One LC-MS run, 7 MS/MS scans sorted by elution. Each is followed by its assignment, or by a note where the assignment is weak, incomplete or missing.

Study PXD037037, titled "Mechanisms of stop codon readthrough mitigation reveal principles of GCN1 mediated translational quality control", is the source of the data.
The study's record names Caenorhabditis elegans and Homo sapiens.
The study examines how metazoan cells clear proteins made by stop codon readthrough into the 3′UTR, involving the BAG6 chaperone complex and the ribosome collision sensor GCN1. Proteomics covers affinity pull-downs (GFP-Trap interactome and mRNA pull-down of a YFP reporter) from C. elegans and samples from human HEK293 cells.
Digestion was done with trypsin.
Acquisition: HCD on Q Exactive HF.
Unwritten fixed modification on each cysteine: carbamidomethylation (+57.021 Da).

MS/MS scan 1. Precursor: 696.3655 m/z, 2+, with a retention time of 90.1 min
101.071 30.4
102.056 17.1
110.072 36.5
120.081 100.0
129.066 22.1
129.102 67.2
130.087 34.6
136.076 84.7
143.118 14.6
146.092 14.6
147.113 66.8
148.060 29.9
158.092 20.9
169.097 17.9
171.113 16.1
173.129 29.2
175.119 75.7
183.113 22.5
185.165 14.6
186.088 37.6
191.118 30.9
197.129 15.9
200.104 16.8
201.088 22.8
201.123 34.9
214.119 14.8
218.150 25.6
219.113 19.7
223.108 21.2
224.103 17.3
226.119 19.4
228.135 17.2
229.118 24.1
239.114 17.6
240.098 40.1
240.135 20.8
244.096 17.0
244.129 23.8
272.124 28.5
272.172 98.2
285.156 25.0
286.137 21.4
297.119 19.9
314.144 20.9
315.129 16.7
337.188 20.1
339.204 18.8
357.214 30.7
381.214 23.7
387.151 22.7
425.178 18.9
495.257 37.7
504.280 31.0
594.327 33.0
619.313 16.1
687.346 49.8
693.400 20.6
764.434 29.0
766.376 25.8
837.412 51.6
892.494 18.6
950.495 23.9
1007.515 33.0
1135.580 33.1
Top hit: LN(deam)GVDQAVVNYAK (prob. 0.98)
Labelled peaks:
101.071 30.4 (imm. Q)
102.056 17.1 (?)
110.072 36.5 (?)
120.081 100.0 (?)
129.066 22.1 (?)
129.102 67.2 (y1-H2O)
130.087 34.6 (y1-NH3)
136.076 84.7 (imm. Y)
143.118 14.6 (?)
146.092 14.6 (?)
147.113 66.8 (y1)
148.060 29.9 (?)
158.092 20.9 (?)
169.097 17.9 (?)
171.113 16.1 (?)
173.129 29.2 (?)
175.119 75.7 (?)
183.113 22.5 (?)
185.165 14.6 (?)
186.088 37.6 (?)
191.118 30.9 (?)
197.129 15.9 (?)
200.104 16.8 (?)
201.088 22.8 (?)
201.123 34.9 (a2)
214.119 14.8 (?)
218.150 25.6 (y2)
219.113 19.7 (?)
223.108 21.2 (?)
224.103 17.3 (?)
226.119 19.4 (?)
228.135 17.2 (?)
229.118 24.1 (b2)
239.114 17.6 (?)
240.098 40.1 (?)
240.135 20.8 (?)
244.096 17.0 (?)
244.129 23.8 (?)
272.124 28.5 (internal N(deam)GV)
272.172 98.2 (?)
285.156 25.0 (?)
286.137 21.4 (b3)
297.119 19.9 (?)
314.144 20.9 (?)
315.129 16.7 (internal DQA)
337.188 20.1 (?)
339.204 18.8 (?)
357.214 30.7 (?)
381.214 23.7 (y3)
387.151 22.7 (internal N(deam)GVD)
425.178 18.9 (?)
495.257 37.7 (y4)
504.280 31.0 (?)
594.327 33.0 (y5)
619.313 16.1 (?)
687.346 49.8 (?)
693.400 20.6 (y6)
764.434 29.0 (y7)
766.376 25.8 (?)
837.412 51.6 (?)
892.494 18.6 (y8)
950.495 23.9 (?)
1007.515 33.0 (y9)
1135.580 33.1 (?)

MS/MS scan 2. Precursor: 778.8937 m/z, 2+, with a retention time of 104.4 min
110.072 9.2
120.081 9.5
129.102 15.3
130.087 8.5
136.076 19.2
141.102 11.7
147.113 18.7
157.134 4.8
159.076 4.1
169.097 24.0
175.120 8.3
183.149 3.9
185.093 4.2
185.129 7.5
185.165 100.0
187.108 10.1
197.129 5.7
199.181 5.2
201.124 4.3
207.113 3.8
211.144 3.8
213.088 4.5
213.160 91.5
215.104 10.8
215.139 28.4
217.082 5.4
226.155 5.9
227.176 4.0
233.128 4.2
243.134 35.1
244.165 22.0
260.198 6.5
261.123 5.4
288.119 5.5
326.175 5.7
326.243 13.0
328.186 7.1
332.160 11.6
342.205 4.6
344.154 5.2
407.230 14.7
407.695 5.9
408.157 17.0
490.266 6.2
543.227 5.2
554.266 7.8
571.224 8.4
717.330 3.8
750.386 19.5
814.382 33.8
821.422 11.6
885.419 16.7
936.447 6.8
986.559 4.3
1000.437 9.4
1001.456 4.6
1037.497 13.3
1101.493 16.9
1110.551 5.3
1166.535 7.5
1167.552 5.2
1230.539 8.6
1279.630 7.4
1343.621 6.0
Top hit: LVLETDAPYM(ox)YPK via the M+1 peak (prob. 0.99)
Labelled peaks:
110.072 9.2 (?)
120.081 9.5 (?)
129.102 15.3 (y1-H2O)
130.087 8.5 (y1-NH3)
136.076 19.2 (imm. Y)
141.102 11.7 (internal AP-CO)
147.113 18.7 (y1)
157.134 4.8 (?)
159.076 4.1 (?)
169.097 24.0 (internal AP)
175.120 8.3 (?)
183.149 3.9 (?)
185.093 4.2 (?)
185.129 7.5 (?)
185.165 100.0 (a2)
187.108 10.1 (?)
197.129 5.7 (?)
199.181 5.2 (?)
201.124 4.3 (?)
207.113 3.8 (?)
211.144 3.8 (?)
213.088 4.5 (?)
213.160 91.5 (b2)
215.104 10.8 (?)
215.139 28.4 (internal LE-CO)
217.082 5.4 (internal TD)
226.155 5.9 (y2-H2O)
227.176 4.0 (?)
233.128 4.2 (internal PY-CO)
243.134 35.1 (internal LE)
244.165 22.0 (y2)
260.198 6.5 (?)
261.123 5.4 (internal PY)
288.119 5.5 (internal TDA)
326.175 5.7 (?)
326.243 13.0 (b3)
328.186 7.1 (?)
332.160 11.6 (internal APY)
342.205 4.6 (internal VLE)
344.154 5.2 (?)
407.230 14.7 (y3)
407.695 5.9 (y6(2+))
408.157 17.0 (internal PYM(ox))
490.266 6.2 (y4-CH4SO)
543.227 5.2 (?)
554.266 7.8 (y4)
571.224 8.4 (internal PYM(ox)Y)
717.330 3.8 (y5)
750.386 19.5 (y6-CH4SO)
814.382 33.8 (y6)
821.422 11.6 (y7-CH4SO)
885.419 16.7 (y7)
936.447 6.8 (y8-CH4SO)
986.559 4.3 (?)
1000.437 9.4 (y8)
1001.456 4.6 (?)
1037.497 13.3 (y9-CH4SO)
1101.493 16.9 (y9)
1110.551 5.3 (?)
1166.535 7.5 (y10-CH4SO)
1167.552 5.2 (?)
1230.539 8.6 (y10)
1279.630 7.4 (y11-CH4SO)
1343.621 6.0 (y11)

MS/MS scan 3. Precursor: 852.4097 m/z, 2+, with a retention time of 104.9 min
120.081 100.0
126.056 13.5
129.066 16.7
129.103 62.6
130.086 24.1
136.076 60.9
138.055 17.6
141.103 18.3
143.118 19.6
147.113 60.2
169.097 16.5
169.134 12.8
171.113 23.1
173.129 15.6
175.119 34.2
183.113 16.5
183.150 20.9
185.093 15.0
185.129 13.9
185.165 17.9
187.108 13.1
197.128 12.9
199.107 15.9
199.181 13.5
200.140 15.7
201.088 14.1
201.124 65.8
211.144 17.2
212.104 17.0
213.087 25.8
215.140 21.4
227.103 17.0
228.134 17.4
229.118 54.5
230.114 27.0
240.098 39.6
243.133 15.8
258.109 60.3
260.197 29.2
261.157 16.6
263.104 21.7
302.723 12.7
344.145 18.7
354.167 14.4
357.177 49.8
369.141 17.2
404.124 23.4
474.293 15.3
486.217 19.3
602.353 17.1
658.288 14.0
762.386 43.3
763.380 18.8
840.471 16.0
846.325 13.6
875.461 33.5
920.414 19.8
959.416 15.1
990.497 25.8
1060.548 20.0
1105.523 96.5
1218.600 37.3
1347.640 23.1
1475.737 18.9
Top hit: VEQELN(deam)DICQDVLK (prob. 0.99)
Labelled peaks:
120.081 100.0 (?)
126.056 13.5 (?)
129.066 16.7 (?)
129.103 62.6 (y1-H2O)
130.086 24.1 (y1-NH3)
136.076 60.9 (?)
138.055 17.6 (?)
141.103 18.3 (?)
143.118 19.6 (?)
147.113 60.2 (y1)
169.097 16.5 (?)
169.134 12.8 (?)
171.113 23.1 (?)
173.129 15.6 (?)
175.119 34.2 (?)
183.113 16.5 (?)
183.150 20.9 (?)
185.093 15.0 (?)
185.129 13.9 (?)
185.165 17.9 (?)
187.108 13.1 (?)
197.128 12.9 (?)
199.107 15.9 (?)
199.181 13.5 (?)
200.140 15.7 (?)
201.088 14.1 (?)
201.124 65.8 (a2)
211.144 17.2 (?)
212.104 17.0 (?)
213.087 25.8 (?)
215.140 21.4 (?)
227.103 17.0 (?)
228.134 17.4 (?)
229.118 54.5 (b2)
230.114 27.0 (?)
240.098 39.6 (?)
243.133 15.8 (?)
258.109 60.3 (?)
260.197 29.2 (y2)
261.157 16.6 (?)
263.104 21.7 (?)
302.723 12.7 (?)
344.145 18.7 (internal LN(deam)D)
354.167 14.4 (?)
357.177 49.8 (b3)
369.141 17.2 (?)
404.124 23.4 (internal CQD)
474.293 15.3 (y4)
486.217 19.3 (b4)
602.353 17.1 (y5)
658.288 14.0 (?)
762.386 43.3 (y6)
763.380 18.8 (?)
840.471 16.0 (?)
846.325 13.6 (?)
875.461 33.5 (y7)
920.414 19.8 (?)
959.416 15.1 (?)
990.497 25.8 (y8)
1060.548 20.0 (?)
1105.523 96.5 (y9)
1218.600 37.3 (y10)
1347.640 23.1 (y11)
1475.737 18.9 (?)

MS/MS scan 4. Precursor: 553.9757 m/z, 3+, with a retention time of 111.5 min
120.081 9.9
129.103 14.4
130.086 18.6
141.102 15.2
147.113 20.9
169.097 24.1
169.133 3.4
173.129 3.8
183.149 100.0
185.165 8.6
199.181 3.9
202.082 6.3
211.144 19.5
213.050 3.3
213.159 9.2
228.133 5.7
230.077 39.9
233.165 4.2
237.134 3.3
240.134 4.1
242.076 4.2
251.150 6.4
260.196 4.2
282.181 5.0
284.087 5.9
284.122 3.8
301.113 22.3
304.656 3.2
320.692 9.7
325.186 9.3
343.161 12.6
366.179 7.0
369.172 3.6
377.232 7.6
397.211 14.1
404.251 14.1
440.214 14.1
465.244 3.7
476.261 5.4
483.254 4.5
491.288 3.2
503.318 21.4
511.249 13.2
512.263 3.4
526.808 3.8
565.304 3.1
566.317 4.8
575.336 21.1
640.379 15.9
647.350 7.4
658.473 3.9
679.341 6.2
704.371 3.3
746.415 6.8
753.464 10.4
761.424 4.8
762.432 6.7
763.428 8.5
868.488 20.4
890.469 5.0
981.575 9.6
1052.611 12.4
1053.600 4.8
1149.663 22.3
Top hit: PINDAPAIDLHVGSIK (prob. 0.99)
Labelled peaks:
120.081 9.9 (?)
129.103 14.4 (y1-H2O)
130.086 18.6 (y1-NH3)
141.102 15.2 (internal AP-CO)
147.113 20.9 (y1)
169.097 24.1 (internal AP)
169.133 3.4 (?)
173.129 3.8 (?)
183.149 100.0 (a2)
185.165 8.6 (?)
199.181 3.9 (?)
202.082 6.3 (internal ND-CO)
211.144 19.5 (b2)
213.050 3.3 (?)
213.159 9.2 (?)
228.133 5.7 (internal IN)
230.077 39.9 (internal ND)
233.165 4.2 (?)
237.134 3.3 (internal HV)
240.134 4.1 (internal APA)
242.076 4.2 (?)
251.150 6.4 (internal LH)
260.196 4.2 (y2)
282.181 5.0 (internal PAI)
284.087 5.9 (?)
284.122 3.8 (internal DAP)
301.113 22.3 (internal NDA)
304.656 3.2 (?)
320.692 9.7 (y6(2+))
325.186 9.3 (b3)
343.161 12.6 (internal IND)
366.179 7.0 (internal DLH)
369.172 3.6 (?)
377.232 7.6 (y7(2+))
397.211 14.1 (internal PAID)
404.251 14.1 (y4)
440.214 14.1 (b4)
465.244 3.7 (internal DLHV)
476.261 5.4 (?)
483.254 4.5 (a5)
491.288 3.2 (y9(2+))
503.318 21.4 (y5)
511.249 13.2 (b5)
512.263 3.4 (?)
526.808 3.8 (y10(2+))
565.304 3.1 (?)
566.317 4.8 (?)
575.336 21.1 (y11(2+))
640.379 15.9 (y6)
647.350 7.4 (internal PAIDLH)
658.473 3.9 (?)
679.341 6.2 (b7)
704.371 3.3 (?)
746.415 6.8 (?)
753.464 10.4 (y7)
761.424 4.8 (?)
762.432 6.7 (?)
763.428 8.5 (?)
868.488 20.4 (y8)
890.469 5.0 (?)
981.575 9.6 (y9)
1052.611 12.4 (y10)
1053.600 4.8 (?)
1149.663 22.3 (y11)

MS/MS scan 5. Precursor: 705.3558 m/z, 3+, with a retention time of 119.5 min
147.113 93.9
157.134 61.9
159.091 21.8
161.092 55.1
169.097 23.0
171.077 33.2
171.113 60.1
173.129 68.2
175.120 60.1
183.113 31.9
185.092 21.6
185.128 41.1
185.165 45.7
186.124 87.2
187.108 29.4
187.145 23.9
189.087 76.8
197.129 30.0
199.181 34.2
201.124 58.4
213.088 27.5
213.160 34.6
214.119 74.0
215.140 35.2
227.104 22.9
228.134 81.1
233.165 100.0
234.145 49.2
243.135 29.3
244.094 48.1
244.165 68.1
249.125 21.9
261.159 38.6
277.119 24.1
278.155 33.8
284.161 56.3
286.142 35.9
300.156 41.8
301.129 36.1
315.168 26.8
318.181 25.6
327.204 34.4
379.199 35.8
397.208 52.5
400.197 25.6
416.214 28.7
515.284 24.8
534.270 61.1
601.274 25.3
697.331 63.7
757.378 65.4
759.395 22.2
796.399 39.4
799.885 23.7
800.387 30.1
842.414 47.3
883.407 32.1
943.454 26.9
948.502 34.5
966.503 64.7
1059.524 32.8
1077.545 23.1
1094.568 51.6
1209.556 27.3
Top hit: TSINVLGDAM(ox)GAGIVYHYSK via the M+2 peak (prob. 0.99)
Labelled peaks:
147.113 93.9 (y1)
157.134 61.9 (?)
159.091 21.8 (?)
161.092 55.1 (a2)
169.097 23.0 (?)
171.077 33.2 (b2-H2O)
171.113 60.1 (?)
173.129 68.2 (?)
175.120 60.1 (?)
183.113 31.9 (?)
185.092 21.6 (?)
185.128 41.1 (?)
185.165 45.7 (?)
186.124 87.2 (?)
187.108 29.4 (?)
187.145 23.9 (?)
189.087 76.8 (b2)
197.129 30.0 (?)
199.181 34.2 (?)
201.124 58.4 (?)
213.088 27.5 (?)
213.160 34.6 (?)
214.119 74.0 (?)
215.140 35.2 (?)
227.104 22.9 (?)
228.134 81.1 (?)
233.165 100.0 (?)
234.145 49.2 (y2)
243.135 29.3 (?)
244.094 48.1 (internal GDA)
244.165 68.1 (?)
249.125 21.9 (?)
261.159 38.6 (?)
277.119 24.1 (?)
278.155 33.8 (?)
284.161 56.3 (b3-H2O)
286.142 35.9 (internal LGD)
300.156 41.8 (?)
301.129 36.1 (?)
315.168 26.8 (internal SIN)
318.181 25.6 (?)
327.204 34.4 (internal INV)
379.199 35.8 (y3-H2O)
397.208 52.5 (y3)
400.197 25.6 (internal VYH)
416.214 28.7 (b4)
515.284 24.8 (b5)
534.270 61.1 (y4)
601.274 25.3 (?)
697.331 63.7 (y5)
757.378 65.4 (?)
759.395 22.2 (?)
796.399 39.4 (y6)
799.885 23.7 (?)
800.387 30.1 (?)
842.414 47.3 (?)
883.407 32.1 (?)
943.454 26.9 (?)
948.502 34.5 (y8-H2O)
966.503 64.7 (y8)
1059.524 32.8 (?)
1077.545 23.1 (y10-NH3)
1094.568 51.6 (y10)
1209.556 27.3 (?)

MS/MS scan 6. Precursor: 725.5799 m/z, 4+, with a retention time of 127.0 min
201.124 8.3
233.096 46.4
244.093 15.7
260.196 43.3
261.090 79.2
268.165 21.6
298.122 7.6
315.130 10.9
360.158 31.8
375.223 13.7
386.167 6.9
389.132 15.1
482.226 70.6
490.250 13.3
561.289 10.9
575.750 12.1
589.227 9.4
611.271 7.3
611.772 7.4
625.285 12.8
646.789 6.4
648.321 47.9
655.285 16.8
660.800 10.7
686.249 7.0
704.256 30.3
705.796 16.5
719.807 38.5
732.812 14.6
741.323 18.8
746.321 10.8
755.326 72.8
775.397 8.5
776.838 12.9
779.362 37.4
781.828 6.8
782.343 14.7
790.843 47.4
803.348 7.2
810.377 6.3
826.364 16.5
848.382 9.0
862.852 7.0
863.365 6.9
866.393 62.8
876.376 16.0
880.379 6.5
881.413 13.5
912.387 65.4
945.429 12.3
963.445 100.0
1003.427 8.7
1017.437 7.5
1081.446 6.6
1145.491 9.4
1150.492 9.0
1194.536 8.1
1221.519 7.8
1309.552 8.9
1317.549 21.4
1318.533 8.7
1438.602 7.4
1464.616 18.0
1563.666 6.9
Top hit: none found

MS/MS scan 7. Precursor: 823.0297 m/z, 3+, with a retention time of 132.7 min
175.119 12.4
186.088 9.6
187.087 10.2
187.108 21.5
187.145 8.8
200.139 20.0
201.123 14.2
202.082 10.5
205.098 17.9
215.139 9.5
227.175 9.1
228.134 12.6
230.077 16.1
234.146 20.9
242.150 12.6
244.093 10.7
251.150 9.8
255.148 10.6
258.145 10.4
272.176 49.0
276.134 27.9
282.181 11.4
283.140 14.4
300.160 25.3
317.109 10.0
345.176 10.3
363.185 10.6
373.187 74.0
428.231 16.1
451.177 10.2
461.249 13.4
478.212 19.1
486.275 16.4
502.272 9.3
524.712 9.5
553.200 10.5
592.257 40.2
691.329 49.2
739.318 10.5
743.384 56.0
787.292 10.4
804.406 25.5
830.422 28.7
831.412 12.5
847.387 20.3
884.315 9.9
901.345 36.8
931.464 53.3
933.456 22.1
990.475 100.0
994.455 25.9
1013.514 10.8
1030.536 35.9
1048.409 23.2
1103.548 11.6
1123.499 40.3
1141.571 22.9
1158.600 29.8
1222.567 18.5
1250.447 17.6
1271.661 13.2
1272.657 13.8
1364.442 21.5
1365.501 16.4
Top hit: NADHN(deam)SFNFSDNIGEIVNDESK (prob. 0.85) or N(deam)ADHNSFNFSDNIGEIVNDESK (prob. 0.10)
Labelled peaks for the first candidate:
175.119 12.4 (?)
186.088 9.6 (b2)
187.087 10.2 (?)
187.108 21.5 (?)
187.145 8.8 (?)
200.139 20.0 (?)
201.123 14.2 (?)
202.082 10.5 (?)
205.098 17.9 (?)
215.139 9.5 (?)
227.175 9.1 (?)
228.134 12.6 (?)
230.077 16.1 (?)
234.146 20.9 (y2)
242.150 12.6 (?)
244.093 10.7 (?)
251.150 9.8 (?)
255.148 10.6 (?)
258.145 10.4 (?)
272.176 49.0 (?)
276.134 27.9 (?)
282.181 11.4 (?)
283.140 14.4 (?)
300.160 25.3 (?)
317.109 10.0 (internal SDN)
345.176 10.3 (y3-H2O)
363.185 10.6 (y3)
373.187 74.0 (?)
428.231 16.1 (?)
451.177 10.2 (b8(2+))
461.249 13.4 (?)
478.212 19.1 (y4)
486.275 16.4 (?)
502.272 9.3 (?)
524.712 9.5 (b9(2+))
553.200 10.5 (b5)
592.257 40.2 (y5)
691.329 49.2 (y6)
739.318 10.5 (?)
743.384 56.0 (?)
787.292 10.4 (b7)
804.406 25.5 (y7)
830.422 28.7 (?)
831.412 12.5 (?)
847.387 20.3 (?)
884.315 9.9 (b8-NH3)
901.345 36.8 (b8)
931.464 53.3 (?)
933.456 22.1 (y8)
990.475 100.0 (y9)
994.455 25.9 (?)
1013.514 10.8 (?)
1030.536 35.9 (?)
1048.409 23.2 (b9)
1103.548 11.6 (y10)
1123.499 40.3 (?)
1141.571 22.9 (?)
1158.600 29.8 (?)
1222.567 18.5 (?)
1250.447 17.6 (b11)
1271.661 13.2 (?)
1272.657 13.8 (?)
1364.442 21.5 (?)
1365.501 16.4 (?)